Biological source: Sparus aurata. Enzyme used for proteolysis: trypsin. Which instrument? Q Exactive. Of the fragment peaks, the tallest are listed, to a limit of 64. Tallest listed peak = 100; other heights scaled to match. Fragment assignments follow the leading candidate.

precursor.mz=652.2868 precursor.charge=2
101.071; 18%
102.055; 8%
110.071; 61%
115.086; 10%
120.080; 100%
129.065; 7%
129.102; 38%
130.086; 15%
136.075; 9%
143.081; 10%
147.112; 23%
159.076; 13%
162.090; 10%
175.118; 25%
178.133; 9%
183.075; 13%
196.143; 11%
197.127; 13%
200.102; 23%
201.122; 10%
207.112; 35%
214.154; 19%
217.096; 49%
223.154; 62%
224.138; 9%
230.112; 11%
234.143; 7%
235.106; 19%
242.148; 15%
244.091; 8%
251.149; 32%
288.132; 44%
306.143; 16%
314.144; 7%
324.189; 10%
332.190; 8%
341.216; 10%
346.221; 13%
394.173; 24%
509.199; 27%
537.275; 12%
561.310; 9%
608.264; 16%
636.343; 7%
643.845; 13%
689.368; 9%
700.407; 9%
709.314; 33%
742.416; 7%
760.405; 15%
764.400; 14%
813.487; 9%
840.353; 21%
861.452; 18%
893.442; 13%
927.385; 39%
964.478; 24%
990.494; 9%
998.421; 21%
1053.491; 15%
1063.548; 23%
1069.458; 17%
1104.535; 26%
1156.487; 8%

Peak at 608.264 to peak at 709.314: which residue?
Spacing 101.050 -> threonine (T), residue mass 101.048.

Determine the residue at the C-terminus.
It is lysine (K).

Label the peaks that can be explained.
115.09 -> AA-CO internal, 120.08 -> Imm-F, 129.10 -> y1-H2O, 130.09 -> y1-NH3, 143.08 -> AA internal, 147.11 -> y1, 159.08 -> SA internal, 201.12 -> TV internal, 207.11 -> a2, 217.10 -> b2-H2O, 230.11 -> SAA internal, 234.14 -> y2, 235.11 -> b2, 288.13 -> b3-H2O, 306.14 -> b3, 394.17 -> y3, 509.20 -> y4, 608.26 -> y5, 709.31 -> y6, 840.35 -> y7, 927.39 -> y8, 998.42 -> y9, 1069.46 -> y10, 1156.49 -> y11

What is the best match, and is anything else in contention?
FSAASMTVDC[Carbamidomethyl]SK (0.99)

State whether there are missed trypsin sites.
No site was missed.